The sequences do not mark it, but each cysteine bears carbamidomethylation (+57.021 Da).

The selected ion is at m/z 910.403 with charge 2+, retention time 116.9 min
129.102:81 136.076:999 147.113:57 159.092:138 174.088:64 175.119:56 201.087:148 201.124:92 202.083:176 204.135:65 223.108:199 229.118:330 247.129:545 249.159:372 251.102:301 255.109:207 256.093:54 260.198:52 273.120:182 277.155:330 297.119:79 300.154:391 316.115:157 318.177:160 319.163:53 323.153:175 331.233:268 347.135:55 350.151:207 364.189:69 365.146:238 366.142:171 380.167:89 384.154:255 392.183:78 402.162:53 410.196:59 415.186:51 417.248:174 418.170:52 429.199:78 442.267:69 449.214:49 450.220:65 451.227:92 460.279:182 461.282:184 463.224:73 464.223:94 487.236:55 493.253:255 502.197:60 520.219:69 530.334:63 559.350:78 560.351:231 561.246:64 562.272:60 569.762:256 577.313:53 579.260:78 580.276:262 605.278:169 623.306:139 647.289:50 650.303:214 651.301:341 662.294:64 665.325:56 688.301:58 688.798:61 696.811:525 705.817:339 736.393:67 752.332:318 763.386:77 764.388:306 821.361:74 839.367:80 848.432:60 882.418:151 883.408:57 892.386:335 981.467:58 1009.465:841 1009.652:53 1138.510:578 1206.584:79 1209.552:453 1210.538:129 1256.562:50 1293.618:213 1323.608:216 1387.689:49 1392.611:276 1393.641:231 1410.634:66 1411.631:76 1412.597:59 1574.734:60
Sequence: ANHGLSGDSAVEANSYLD, 90%
Theoretical neutral mass: 1818.8020 Da
Intensity explained: 63%
Observed mass: 1818.791 Da
Specificity: one end was not made by the enzyme
Order taken from the database: A1-H3, G7-D8, A10-V11, L17-D18
Peaks accounted for: 136.08 = imm(Y); 174.09 = internal NS-CO; 201.09 = internal EA; 201.12 = internal LS; 202.08 = internal NS; 223.11 = internal SY-CO; 229.12 = y2-H2O; 247.13 = y2; 249.16 = internal YL-CO; 251.10 = internal SY; 255.11 = internal ANS-H2O; 273.12 = internal ANS; 277.16 = internal YL; 300.15 = internal AVE; 323.15 = b3; 347.14 = internal NSY-H2O; 364.19 = internal SYL; 365.15 = internal NSY; 380.17 = b4; 392.18 = y3-H2O; 402.16 = internal EANS; 410.20 = y3; 493.25 = b5; 561.25 = b12-NH3 2+; 562.27 = b6-H2O; 569.76 = b12 2+; 580.28 = b6; 605.28 = b13 2+; 662.29 = b14 2+; 696.81 = b15-H2O 2+; 705.82 = b15 2+; 752.33 = b8; 821.36 = b9-H2O; 839.37 = b9; 892.39 = b10-H2O; 981.47 = y9; 1009.47 = b11; 1138.51 = b12; 1209.55 = b13; 1323.61 = b14; 1392.61 = b15-H2O; 1410.63 = b15; 1411.63 = b15 M+1

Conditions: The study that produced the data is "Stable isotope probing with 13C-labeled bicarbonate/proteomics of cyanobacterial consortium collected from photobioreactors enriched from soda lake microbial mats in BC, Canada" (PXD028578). Sample from Phormidium sp. OSCR. Conditions of this sample: material: cell pellet; treatment: 13C-bicarbonate (2% 13C); setting: stirred photobioreactor, 16:8 h light:dark. Digestion of the proteins employed trypsin. Fragmentation by HCD; spectra measured on Q Exactive.